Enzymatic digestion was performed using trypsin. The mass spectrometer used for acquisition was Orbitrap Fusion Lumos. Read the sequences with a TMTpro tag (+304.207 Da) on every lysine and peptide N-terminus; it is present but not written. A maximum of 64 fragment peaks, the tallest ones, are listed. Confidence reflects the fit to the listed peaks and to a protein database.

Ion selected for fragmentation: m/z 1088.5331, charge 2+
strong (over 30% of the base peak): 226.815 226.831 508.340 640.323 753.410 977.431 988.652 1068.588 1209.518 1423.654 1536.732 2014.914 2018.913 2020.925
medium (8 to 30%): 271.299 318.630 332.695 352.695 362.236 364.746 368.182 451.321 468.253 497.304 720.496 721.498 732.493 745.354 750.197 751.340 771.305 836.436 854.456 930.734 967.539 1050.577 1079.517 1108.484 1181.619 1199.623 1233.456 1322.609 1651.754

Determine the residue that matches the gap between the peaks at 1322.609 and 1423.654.
A gap of 101.045 fits threonine (T), residue mass 101.048.

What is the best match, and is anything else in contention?
GYDITLTMPETMSQER
Assignment confidence: 0.99
Alternative assignments: -

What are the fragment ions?
362.236 b1 | 497.304 a2 | 640.323 b3 | 751.340 y6 | 753.410 b4 | 836.436 b5-H2O | 854.456 b5 | 967.539 b6 | 977.431 y8 | 1050.577 b7-H2O | 1068.588 b7 | 1079.517 precursor-H2O^2 | 1108.484 y9 | 1181.619 b8-H2O | 1199.623 b8 | 1209.518 y10 | 1322.609 y11 | 1423.654 y12 | 1536.732 y13 | 1651.754 y14

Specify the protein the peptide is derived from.
cysteine synthase (Bd1710, Q6MMC6), residues 87 to 102.

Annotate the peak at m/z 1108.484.
The peak at m/z 1108.484 belongs to y9, i.e. the last 9 residues (MPETMSQER), charge 1+.

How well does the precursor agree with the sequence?
Theoretical m/z = 1088.5329, thus error = +0.2 ppm.

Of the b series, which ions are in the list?
b1, b3, b4, b5, b6, b7 and b8.